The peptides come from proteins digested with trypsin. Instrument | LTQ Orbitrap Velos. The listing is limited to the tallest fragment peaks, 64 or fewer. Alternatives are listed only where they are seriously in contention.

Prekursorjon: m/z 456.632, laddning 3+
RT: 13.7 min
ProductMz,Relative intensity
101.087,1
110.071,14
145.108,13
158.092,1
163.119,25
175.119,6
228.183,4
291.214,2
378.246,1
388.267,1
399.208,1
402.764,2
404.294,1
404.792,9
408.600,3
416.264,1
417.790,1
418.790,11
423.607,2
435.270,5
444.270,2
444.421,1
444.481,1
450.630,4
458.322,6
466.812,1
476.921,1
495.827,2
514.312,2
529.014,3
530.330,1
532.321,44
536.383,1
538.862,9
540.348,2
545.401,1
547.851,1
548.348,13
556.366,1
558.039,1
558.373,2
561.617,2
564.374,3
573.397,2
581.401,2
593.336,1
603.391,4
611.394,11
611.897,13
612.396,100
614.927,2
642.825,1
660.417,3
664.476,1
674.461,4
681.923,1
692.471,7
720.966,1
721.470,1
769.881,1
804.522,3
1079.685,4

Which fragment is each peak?
145.108 = cleaved tag; 291.214 = y1; 378.246 = y2; 402.764 = y5 2+; 418.790 = b3 2+; 435.270 = y3; 450.630 = precursor-H2O 3+; 495.827 = b5 2+; 514.312 = y4-H2O; 532.321 = y4; 536.383 = a2; 538.862 = y6 2+; 564.374 = b2; 804.522 = y5

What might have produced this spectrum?
(+144.10)-FK(+144.10)K(+144.10)PGSK(+144.10) [confident, 99%]

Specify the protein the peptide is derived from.
Polypyrimidine tract-binding protein 2 (PTBP2, Q9UKA9), residues 439 to 445 (not unique: other genes encoding it, 2).

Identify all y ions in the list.
y1, y2, y3, y4, y5 and y6.